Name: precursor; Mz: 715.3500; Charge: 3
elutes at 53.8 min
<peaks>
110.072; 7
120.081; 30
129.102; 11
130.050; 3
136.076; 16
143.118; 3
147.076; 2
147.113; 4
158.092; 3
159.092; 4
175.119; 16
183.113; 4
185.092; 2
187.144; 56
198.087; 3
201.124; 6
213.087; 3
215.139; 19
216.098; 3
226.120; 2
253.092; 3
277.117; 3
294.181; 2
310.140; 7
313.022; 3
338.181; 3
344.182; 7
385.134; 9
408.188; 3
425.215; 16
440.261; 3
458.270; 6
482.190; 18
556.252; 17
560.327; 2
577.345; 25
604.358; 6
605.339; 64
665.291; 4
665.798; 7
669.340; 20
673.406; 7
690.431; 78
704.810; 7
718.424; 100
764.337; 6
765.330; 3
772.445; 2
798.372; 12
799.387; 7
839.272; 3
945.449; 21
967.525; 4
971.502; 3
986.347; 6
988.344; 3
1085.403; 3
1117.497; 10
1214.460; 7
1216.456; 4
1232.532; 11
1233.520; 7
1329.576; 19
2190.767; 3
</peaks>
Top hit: RTISFIPPDGDFELMSYR
Confidence in the match: fairly confident, 90%
Modified residues: none
Protein match: AP-1 complex subunit mu-2 (AP1M2, Q9Y6Q5)
Organism: Homo sapiens
Order not fixed by the main ion series: R1-S4, G10-D11
Labelled peaks:
immonium F: 120.081
immonium Y: 136.076
y1-NH3: 158.092
y1: 175.119
internal IS-H2O: 183.113
internal PD-CO: 185.092
internal TI-CO: 187.144
internal IS: 201.124
internal PD: 213.087
internal TI: 215.139
internal FE: 277.117
internal PPD: 310.140
y2: 338.181
internal PDGD: 385.134
y3-NH3: 408.188
y3: 425.215
b4-H2O: 440.261
b4: 458.270
internal PPDGD: 482.190
y4: 556.252
a5: 577.345
b5: 605.339
y11++: 665.291
y5: 669.340
a6: 690.431
y12-H2O++: 704.810
b6: 718.424
y6: 798.372
y7: 945.449
y9: 1117.497
y10: 1232.532
y11: 1329.576

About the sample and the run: Material from Homo sapiens was analysed. Ions fragmented via HCD.